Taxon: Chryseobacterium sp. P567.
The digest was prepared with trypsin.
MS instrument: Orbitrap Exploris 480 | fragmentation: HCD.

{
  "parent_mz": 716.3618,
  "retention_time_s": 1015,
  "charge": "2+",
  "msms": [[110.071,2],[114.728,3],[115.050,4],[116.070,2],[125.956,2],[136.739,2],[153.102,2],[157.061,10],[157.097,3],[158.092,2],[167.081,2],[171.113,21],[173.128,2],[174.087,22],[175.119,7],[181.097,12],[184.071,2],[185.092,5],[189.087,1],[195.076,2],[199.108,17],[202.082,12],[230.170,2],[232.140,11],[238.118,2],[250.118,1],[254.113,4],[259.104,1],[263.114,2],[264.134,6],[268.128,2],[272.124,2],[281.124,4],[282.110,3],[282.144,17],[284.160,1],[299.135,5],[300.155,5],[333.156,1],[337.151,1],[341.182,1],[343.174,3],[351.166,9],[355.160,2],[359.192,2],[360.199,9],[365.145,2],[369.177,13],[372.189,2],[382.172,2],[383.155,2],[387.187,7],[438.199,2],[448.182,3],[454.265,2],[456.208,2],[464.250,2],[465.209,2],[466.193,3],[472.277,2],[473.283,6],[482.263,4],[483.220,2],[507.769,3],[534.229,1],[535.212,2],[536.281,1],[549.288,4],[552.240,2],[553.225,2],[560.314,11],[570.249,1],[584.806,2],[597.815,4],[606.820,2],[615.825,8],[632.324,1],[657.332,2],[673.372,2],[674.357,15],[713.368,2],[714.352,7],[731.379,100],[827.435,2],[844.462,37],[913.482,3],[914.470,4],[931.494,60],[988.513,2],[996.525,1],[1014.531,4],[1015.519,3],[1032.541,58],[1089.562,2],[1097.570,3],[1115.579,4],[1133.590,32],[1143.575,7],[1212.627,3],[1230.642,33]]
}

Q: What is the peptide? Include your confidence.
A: NSPTTSIGNSLQGR
Match probability: 99%
Alternative assignments: nothing close

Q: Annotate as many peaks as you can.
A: 175.119 [y1], 232.140 [y2], 360.199 [y3], 473.283 [y4], 560.314 [y5], 674.357 [y6], 731.379 [y7], 844.462 [y8], 931.494 [y9], 1032.541 [y10], 1133.590 [y11], 1230.642 [y12], 615.825 [y12++], 202.082 [b2], 299.135 [b3], 158.092 [y1-NH3], 343.174 [y3-NH3], 657.332 [y6-NH3], 713.368 [y7-H2O], 714.352 [y7-NH3], 827.435 [y8-NH3], 913.482 [y9-H2O], 914.470 [y9-NH3], 1014.531 [y10-H2O], 1015.519 [y10-NH3], 507.769 [y10-H2O++], 1115.579 [y11-H2O], 1212.627 [y12-H2O], 606.820 [y12-H2O++], 184.071 [b2-H2O], 281.124 [b3-H2O], 282.110 [b3-NH3], 382.172 [b4-H2O], 383.155 [b4-NH3], 483.220 [b5-H2O], 570.249 [b6-H2O], 174.087 [a2], 157.097 [internal SP-CO], 167.081 [internal SP-H2O], 171.113 [internal IG], 181.097 [internal PT-H2O], 185.092 [internal SP], 189.087 [internal TS], 199.108 [internal PT], 259.104 [internal GNS], 282.144 [internal PTT-H2O], 300.155 [internal PTT], 359.192 [internal TSIG], 372.189 [internal SIGN], 387.187 [internal SPTT]

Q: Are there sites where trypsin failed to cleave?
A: There are none.